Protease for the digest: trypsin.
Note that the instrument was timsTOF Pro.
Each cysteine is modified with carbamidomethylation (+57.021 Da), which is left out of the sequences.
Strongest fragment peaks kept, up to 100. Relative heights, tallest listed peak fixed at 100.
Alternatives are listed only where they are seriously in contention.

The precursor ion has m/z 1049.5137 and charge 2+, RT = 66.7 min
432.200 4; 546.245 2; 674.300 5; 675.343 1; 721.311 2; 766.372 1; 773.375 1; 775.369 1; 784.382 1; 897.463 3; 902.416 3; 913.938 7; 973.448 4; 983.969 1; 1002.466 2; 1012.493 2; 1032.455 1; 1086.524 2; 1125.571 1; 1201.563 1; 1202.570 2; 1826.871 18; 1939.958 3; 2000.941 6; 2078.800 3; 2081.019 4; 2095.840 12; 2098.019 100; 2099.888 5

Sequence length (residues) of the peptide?
Number of residues: 19.

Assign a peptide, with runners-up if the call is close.
GTLPSEAQIDLAEVQNPCR (confidence 99%)

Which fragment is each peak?
y3 (432.20); y4 (546.25); y5 (674.30); b8-18 (766.37); y6 (773.38); b8 (784.38); b9 (897.46); y7 (902.42); y16(2+) (913.94); y8 (973.45); b10 (1012.49); y9 (1086.52); b11 (1125.57); y10 (1201.56); y16 (1826.87); y17 (1939.96); precursor (2098.02)

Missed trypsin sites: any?
Zero missed sites.